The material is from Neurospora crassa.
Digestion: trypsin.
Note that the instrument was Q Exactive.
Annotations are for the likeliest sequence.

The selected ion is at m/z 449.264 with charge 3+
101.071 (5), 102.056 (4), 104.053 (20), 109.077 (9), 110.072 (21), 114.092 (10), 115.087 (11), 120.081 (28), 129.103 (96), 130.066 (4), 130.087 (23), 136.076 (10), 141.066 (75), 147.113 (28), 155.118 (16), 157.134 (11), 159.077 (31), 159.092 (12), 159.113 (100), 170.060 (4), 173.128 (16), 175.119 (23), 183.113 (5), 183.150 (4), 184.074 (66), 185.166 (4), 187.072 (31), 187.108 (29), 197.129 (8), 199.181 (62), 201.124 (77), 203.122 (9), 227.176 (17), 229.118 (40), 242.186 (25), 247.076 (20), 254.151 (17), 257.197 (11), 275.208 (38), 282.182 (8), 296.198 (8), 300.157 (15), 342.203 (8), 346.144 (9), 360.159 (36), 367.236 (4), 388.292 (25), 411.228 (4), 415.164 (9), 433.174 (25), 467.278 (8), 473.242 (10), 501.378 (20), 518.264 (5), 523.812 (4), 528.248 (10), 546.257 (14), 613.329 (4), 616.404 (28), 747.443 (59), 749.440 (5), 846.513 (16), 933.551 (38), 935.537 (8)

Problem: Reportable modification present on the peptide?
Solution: No, there is none to report.

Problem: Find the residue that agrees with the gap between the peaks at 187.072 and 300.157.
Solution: The interval measures 113.085 and matches leucine or isoleucine (L/I), residue mass 113.084.

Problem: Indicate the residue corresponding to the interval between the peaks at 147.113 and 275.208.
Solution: The separation is 128.095, consistent with lysine (K) at residue mass 128.095.

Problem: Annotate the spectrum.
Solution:
- y1 +K, 147.11
- y2 +K, 275.21
- y3 +L, 388.29
- y4 +I, 501.38
- y5 +D, 616.40
- y6 +M, 747.44
- y7 +V, 846.51
- y8 +S, 933.55
- y8(2+), 467.28
- y9(2+) +L, 523.81
- b2 +AD, 187.07
- b3 +L, 300.16
- y1-H2O, 129.10
- y1-NH3, 130.09
- y2-H2O, 257.20
- a2, 159.08
- internal-DLL, 342.20
- internal-VMD, 346.14
- internal-MDI, 360.16
- internal-SVMD, 433.17
- internal-MDIL, 473.24
- imm(M), 104.05

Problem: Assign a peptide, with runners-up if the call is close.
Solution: ADLLSVMDILKK
How sure: secure
Alternatives: nothing close

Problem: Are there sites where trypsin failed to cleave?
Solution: 1 skipped, after K11.